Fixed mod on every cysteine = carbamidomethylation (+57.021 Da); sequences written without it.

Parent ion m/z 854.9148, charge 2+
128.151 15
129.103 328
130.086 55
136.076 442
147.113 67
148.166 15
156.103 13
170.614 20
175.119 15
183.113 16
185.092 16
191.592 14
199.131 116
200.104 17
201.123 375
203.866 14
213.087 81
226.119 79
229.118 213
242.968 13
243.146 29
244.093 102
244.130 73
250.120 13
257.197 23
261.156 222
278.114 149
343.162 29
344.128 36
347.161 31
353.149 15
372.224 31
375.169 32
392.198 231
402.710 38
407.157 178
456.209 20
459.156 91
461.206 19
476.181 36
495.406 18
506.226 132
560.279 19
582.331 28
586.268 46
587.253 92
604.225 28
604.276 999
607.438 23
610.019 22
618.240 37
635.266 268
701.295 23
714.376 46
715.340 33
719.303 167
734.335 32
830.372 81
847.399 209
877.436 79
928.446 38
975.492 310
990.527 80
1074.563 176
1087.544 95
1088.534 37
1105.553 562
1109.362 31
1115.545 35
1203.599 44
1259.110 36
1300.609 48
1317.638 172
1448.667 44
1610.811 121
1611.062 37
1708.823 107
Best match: DIYNEVKKDPDMNK
Certainty: almost certain
Other candidates: none
Modified residues: none
Formula: C73H117N19O26S
Calculated mass: 1707.8138 Da
Precursor mass error: +0.7 ppm
Explained intensity: 86%
Order taken from the database: D1-I2, Y3-N4, P10-D11
Fragment assignments:
604.276  y5+
1105.553  b9+
136.076  immonium Y
201.123  a2+
129.103  y1-H2O+
975.492  y8+
635.266  b5+
392.198  y3+
261.156  y2+
229.118  b2+
847.399  y7+
407.157  YNE internal
1074.563  y9+
1317.638  b11+
719.303  y6+
278.114  YN internal
506.226  b4+
1708.823  parent+
244.093  NE internal
1087.544  b9-H2O+
587.253  y5-NH3+
459.156  DPDM internal
830.372  y7-NH3+
213.087  DP internal
990.527  b8+
244.130  y2-NH3+
147.113  y1+
130.086  y1-NH3+
1300.609  b11-NH3+
586.268  y5-H2O+
1203.599  y10+
1448.667  b12+
1088.534  b9-NH3+
618.240  b5-NH3+
344.128  PDM internal
734.335  b6+
375.169  y3-NH3+
372.224  KKD internal
243.146  y2-H2O+
343.162  NEV internal
257.197  KK internal
701.295  y6-H2O+
456.209  KDPD internal
185.092  DP-CO internal
250.120  YN-CO internal

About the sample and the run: The biological material was derived from Schistosoma mansoni. Proteins were cut into peptides with trypsin.